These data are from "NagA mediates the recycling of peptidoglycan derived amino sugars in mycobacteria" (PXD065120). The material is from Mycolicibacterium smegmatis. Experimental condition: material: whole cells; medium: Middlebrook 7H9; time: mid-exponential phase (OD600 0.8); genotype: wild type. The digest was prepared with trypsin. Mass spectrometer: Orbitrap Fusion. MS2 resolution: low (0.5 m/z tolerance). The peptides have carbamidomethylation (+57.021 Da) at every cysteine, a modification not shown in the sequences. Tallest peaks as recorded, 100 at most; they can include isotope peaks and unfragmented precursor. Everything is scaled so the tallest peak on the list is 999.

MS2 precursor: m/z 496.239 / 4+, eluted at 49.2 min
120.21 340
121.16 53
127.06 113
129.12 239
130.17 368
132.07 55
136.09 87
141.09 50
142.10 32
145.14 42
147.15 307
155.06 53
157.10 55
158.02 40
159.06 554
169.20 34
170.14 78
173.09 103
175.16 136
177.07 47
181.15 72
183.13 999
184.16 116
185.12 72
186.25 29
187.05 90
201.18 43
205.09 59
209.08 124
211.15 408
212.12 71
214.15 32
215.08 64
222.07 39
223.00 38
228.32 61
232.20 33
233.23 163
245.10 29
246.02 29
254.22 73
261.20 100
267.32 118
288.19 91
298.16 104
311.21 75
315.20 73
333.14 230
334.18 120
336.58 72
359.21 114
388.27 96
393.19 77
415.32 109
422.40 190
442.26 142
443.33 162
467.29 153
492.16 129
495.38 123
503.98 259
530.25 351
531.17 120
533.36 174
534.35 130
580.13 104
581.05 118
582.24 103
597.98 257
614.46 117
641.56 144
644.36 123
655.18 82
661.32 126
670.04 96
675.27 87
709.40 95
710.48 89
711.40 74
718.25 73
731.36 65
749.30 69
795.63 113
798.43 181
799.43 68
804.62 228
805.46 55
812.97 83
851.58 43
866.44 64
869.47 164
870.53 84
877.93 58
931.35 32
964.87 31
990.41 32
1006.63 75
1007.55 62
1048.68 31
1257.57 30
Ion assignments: imm. F (120.21), y1-18 (129.12), y1-17 (130.17), y1 (147.15), imm. W (159.06), a2 (183.13), b2 (211.15), y4^2+ (267.32), y2-18 (315.20), y2 (333.14), b4 (415.32), y8^2+ (503.98), b5 (530.25), b5 M+1 (531.17), y4 (533.36), y10^2+ (597.98), y11^2+ (641.56), b6 or y5-17 (644.36), y5 (661.32), y12^2+ (670.04), y6 (798.43), y6 M+1 (799.43), y15^2+ (812.97), y7 (869.47), y7 M+1 (870.53), y8 (1006.63)
Peptide call: PLFGDNGSGMHAHQSLWK
Conf.: firm, 99%
Modifications: none
Molecular formula: C88H128N26O25S
Explained intensity: 50%
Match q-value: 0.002
Neutral mass: 1980.927 Da
Residues whose order the peaks leave open: P1-L2, G9-M10, S15-L16